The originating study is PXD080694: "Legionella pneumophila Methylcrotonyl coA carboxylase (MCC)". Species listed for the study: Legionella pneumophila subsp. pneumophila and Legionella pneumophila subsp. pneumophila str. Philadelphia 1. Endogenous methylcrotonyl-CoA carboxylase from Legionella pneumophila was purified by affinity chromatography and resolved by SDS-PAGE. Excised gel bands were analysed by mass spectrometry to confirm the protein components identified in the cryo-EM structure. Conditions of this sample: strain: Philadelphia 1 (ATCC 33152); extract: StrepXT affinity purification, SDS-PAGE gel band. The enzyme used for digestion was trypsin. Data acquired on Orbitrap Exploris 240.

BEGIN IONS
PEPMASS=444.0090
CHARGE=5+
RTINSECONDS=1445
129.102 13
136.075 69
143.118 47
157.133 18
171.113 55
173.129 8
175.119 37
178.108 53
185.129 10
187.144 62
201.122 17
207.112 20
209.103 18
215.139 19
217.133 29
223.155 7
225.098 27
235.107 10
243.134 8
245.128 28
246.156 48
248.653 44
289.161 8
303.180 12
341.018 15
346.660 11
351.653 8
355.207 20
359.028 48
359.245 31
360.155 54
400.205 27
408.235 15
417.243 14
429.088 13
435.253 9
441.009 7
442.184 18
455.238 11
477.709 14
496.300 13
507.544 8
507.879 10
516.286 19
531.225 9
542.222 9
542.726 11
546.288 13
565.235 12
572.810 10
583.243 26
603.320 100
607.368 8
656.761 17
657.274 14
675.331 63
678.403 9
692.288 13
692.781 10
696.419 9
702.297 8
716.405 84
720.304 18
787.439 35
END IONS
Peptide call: none found